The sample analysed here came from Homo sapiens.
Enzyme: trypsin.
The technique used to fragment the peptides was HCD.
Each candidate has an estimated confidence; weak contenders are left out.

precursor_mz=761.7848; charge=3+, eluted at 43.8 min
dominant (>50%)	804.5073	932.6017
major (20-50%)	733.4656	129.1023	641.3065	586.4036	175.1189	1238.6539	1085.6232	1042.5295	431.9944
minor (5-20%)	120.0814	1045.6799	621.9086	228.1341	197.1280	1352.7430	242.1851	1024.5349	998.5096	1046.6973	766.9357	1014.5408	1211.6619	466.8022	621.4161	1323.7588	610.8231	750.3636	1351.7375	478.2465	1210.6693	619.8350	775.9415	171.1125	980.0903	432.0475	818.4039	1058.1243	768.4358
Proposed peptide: IGGVTERMPTPVIKAFGILKR (0.99)
PTMs: none; Cleavages seen: 10 of 20
Peak annotations: imm. F 120.0814; b(2) 171.1125; y(1) 175.1189; int. PV 197.1280; b(3) 228.1341; int. IK 242.1851; y(8)²⁺ 466.8022; y(5) 586.4036; b(12)-H2O²⁺ 610.8231; b(12)²⁺ 619.8350; y(11)²⁺ 621.4161; y(6) 733.4656; b(15)-H2O²⁺ 766.9357; b(15)²⁺ 775.9415; y(7) 804.5073; y(8) 932.6017; a(10) 1014.5408; b(10)-H2O 1024.5349; b(10) 1042.5295; y(9) 1045.6799; y(20)²⁺ 1085.6232; b(12) 1238.6539; b(13) 1351.7375